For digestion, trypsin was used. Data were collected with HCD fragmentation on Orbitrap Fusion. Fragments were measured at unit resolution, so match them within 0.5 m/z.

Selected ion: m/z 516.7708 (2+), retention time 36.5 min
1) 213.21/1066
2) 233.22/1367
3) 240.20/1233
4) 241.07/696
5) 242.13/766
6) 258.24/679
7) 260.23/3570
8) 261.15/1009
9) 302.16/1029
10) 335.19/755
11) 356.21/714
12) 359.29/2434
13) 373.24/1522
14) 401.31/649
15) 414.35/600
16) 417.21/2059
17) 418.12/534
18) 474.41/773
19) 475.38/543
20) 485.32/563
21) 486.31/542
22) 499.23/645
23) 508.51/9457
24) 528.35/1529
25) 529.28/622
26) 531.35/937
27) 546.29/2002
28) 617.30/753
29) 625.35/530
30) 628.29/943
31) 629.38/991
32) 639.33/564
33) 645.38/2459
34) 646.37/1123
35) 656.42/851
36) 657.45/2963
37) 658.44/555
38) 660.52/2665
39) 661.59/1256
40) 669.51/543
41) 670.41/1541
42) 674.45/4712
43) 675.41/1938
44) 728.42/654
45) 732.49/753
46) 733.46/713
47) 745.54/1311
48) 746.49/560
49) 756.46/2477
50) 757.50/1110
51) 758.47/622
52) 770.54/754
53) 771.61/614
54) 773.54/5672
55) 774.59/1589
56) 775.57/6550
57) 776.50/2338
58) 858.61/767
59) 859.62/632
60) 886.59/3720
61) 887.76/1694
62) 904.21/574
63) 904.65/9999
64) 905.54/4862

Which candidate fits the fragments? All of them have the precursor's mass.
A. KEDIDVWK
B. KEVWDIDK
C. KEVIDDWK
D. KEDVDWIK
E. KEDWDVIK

Answer: E

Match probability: 99%
Explained peaks:
- 240.20: b(2)-H2O
- 258.24: b(2)
- 260.23: y(2)
- 356.21: b(3)-NH3
- 359.29: y(3)
- 373.24: b(3)
- 474.41: y(4)
- 656.42: b(5)-H2O
- 657.45: b(5)-NH3
- 658.44: b(5)-NH3 13C
- 660.52: y(5)
- 661.59: y(5) 13C
- 674.45: b(5)
- 675.41: b(5) 13C
- 756.46: b(6)-NH3
- 757.50: b(6)-NH3 13C
- 773.54: b(6)
- 774.59: b(6) 13C
- 775.57: y(6)
- 776.50: y(6) 13C
- 858.61: a(7)
- 886.59: b(7)
- 887.76: b(7) 13C
- 904.65: y(7)
- 905.54: y(7) 13C